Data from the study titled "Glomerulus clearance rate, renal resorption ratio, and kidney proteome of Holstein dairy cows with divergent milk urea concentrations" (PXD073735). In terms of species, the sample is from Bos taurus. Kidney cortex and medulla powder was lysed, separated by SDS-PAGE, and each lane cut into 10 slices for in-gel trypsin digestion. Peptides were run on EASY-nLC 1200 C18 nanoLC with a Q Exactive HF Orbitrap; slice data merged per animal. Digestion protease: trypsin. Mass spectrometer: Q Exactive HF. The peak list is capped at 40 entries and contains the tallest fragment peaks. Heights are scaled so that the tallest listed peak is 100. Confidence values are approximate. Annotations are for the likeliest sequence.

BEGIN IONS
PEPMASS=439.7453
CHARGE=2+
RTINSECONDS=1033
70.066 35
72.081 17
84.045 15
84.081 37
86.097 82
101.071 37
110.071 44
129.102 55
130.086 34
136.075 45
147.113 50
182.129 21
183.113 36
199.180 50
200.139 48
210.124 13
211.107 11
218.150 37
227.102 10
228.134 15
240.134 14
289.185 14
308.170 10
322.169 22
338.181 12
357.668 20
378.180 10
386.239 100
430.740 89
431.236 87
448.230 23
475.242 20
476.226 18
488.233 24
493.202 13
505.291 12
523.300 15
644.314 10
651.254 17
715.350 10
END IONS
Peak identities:
70.066	imm P
72.081	imm V
84.045	imm Q-NH3
84.081	imm K-NH3
101.071	a1
110.071	imm H
129.102	y1-H2O
130.086	y1-NH3
147.113	y1
200.139	a2
210.124	b2-H2O
211.107	b2-NH3
218.150	y2
228.134	b2
240.134	internal PAA
289.185	y3
322.169	b6-H2O(2+)
338.181	b3-H2O
386.239	y4
430.740	precursor-H2O(2+)
431.236	precursor-NH3(2+)
475.242	b4-H2O
476.226	b4-NH3
523.300	y5
644.314	b6-NH3
715.350	b7-NH3
Best hit: QVQHPAAK
How sure: 99%
Other contenders: nothing close
Mods: none
Theoretical neutral mass: 877.4770 Da
Error: -1.1 ppm
Explained intensity: 70%
Protein match: T-complex protein 1 subunit gamma (CCT3, Q3T0K2)
Location: 71-78
Species: Bos taurus
Precursor neutral mass: 877.476 Da